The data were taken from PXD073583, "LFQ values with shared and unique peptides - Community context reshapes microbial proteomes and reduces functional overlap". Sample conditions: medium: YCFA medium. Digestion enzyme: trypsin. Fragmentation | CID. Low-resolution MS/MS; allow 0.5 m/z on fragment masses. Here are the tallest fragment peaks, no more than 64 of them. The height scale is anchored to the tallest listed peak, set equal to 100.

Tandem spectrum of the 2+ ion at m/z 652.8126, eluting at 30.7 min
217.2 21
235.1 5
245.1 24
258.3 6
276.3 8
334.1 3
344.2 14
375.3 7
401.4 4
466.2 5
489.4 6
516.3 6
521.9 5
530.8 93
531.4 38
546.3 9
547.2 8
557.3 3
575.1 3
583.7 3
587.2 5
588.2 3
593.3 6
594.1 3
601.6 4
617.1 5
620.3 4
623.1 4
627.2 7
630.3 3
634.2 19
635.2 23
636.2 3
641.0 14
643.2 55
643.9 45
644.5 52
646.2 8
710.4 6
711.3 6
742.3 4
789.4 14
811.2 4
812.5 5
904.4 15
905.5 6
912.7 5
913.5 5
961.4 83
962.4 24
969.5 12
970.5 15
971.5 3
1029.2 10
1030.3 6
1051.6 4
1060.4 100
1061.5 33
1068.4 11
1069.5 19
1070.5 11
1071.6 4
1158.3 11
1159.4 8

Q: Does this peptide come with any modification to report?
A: Modifications to report: none.

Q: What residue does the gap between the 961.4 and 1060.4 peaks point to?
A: Gap 99.0: valine (V), residue mass 99.1.

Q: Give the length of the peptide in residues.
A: Length: 12 residues.

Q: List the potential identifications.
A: MIVGDENGNVEK, 99%

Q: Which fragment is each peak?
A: 217.2 = a2 | 245.1 = b2 | 276.3 = y2 | 344.2 = b3 | 375.3 = y3 | 489.4 = y4 | 516.3 = b5 | 530.8 = y10++ | 546.3 = y5 | 627.2 = b6-H2O | 643.9 = prec-H2O++ | 742.3 = b7-NH3 | 789.4 = y7 | 904.4 = y8 | 905.5 = y8 iso1 | 961.4 = y9 | 962.4 = y9 iso1 | 1060.4 = y10 | 1061.5 = y10 iso1

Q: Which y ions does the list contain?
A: y2, y3, y4, y5, y7, y8, y9 and y10.

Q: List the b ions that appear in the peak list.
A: b2, b3 and b5.

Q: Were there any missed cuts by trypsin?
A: The peptide contains none.

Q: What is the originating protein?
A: inorganic diphosphatase (SAMN02745229_00375, A0A1M5SRM7, Butyrivibrio fibrisolvens), residues 152 to 163.